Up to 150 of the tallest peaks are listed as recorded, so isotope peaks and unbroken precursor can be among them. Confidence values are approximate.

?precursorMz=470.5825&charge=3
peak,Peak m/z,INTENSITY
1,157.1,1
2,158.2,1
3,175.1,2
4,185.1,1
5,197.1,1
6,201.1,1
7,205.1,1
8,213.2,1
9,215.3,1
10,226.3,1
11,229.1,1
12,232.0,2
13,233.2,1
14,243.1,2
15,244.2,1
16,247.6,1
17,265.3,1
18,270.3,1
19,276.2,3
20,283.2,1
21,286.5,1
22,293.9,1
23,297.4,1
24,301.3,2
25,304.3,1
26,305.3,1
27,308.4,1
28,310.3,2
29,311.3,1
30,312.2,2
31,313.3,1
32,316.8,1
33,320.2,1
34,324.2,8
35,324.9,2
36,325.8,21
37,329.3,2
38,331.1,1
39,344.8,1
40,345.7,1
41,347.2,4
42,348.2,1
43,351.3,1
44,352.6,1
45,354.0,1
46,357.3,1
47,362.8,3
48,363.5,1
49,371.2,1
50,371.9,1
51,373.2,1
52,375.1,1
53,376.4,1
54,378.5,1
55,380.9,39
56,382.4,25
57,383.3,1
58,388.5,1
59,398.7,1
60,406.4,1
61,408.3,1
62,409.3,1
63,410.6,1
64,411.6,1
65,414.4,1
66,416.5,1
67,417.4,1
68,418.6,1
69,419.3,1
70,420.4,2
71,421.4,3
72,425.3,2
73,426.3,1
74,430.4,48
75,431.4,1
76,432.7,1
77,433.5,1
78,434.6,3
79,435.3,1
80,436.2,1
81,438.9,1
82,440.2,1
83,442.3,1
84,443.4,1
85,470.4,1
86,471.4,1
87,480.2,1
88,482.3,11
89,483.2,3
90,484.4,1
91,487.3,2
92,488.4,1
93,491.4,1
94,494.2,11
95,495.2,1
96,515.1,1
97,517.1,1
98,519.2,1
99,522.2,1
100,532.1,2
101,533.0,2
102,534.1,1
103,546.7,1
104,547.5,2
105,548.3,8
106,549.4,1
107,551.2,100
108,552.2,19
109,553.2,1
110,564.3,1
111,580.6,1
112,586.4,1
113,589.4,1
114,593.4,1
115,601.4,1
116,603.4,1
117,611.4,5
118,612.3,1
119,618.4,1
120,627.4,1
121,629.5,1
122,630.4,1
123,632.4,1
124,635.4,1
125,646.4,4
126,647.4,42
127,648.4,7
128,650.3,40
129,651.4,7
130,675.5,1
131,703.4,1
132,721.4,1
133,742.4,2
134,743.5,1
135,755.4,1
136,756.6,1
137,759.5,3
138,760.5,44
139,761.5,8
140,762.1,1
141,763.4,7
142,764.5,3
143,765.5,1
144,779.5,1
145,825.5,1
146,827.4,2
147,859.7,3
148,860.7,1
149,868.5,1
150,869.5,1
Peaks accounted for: y3 +DGR at 347.2; y4 +M(+15.99) at 494.2; y5 +G at 551.2; y5(2+) at 276.2; y6 +V at 650.3; y6(2+) at 325.8; y7 +L at 763.4; y7(2+) at 382.4; b3 +(+304.21)-ADG at 548.3; b4 +V at 647.4; b5 +L at 760.5; b5(2+) at 380.9; b6(2+) +V at 430.4; b5-H2O at 742.4; b6-H2O(2+) at 421.4; y4 13C at 495.2; b3 13C at 549.4; y5 13C at 552.2; b4 13C at 648.4; y6 13C at 651.4; b5-H2O 13C at 743.5; b5 13C at 761.5; y7 13C at 764.5
Possible peptides:
#1 (+304.21)-ADGVLVGM(+15.99)DGR (prob. 99%)
Error: -2.2 ppm; Explained intensity: 76%; Cleavages seen: 6 of 10; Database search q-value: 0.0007; Source protein: PDZK1-interacting protein 1 (Pdzk1ip1, Q923S2); Position in protein: 72-82

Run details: Sample organism: Rattus rattus. Peptides were generated by digestion with trypsin. How were the spectra acquired? On LTQ Orbitrap Velos, using CID. MS2 resolution: low (0.5 m/z tolerance).